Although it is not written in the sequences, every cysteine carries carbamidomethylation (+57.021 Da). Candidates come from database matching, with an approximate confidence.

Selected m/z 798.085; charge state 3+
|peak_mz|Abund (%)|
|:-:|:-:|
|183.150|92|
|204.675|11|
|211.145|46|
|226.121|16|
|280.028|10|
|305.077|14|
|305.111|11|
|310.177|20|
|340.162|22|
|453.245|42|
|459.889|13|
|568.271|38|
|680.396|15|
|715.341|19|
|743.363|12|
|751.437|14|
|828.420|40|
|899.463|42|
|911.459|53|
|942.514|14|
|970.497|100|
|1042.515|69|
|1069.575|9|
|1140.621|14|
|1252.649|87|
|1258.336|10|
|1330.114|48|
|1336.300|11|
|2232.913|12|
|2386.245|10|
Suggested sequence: FPQNIDLAAVAPIMCAGLTVYK
Probability correct: 0.99
Modifications: only the fixed ones
Elemental formula: C109H174N26O30S2
Bonds covered: 11 of 21
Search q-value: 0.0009
Protein match: alcohol dehydrogenase (SMACR_05994, A0A8S8ZUQ5)
Neutral mass: 2391.233 Da
Order taken from the database: F1-D6, P12-I13, G17-V20, Y21-K22
Assigned peaks: 310.18 y2 | 680.40 y6 | 751.44 y7 | 911.46 y8 | 1042.52 y9 | 1252.65 y11 | 715.34 b6 | 828.42 b7 | 899.46 b8 | 970.50 b9 | 1069.58 b10 | 1140.62 b11 | 183.15 int PI-CO | 211.15 int PI | 226.12 int PQ | 340.16 int PQN | 453.25 int PQNI | 568.27 int PQNID

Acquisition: The biological material was derived from Sordaria macrospora. Sample details: genotype: wild type; medium: SWG medium. Protease for the digest: trypsin. Mass spectrometer Q Exactive HF, fragmentation HCD.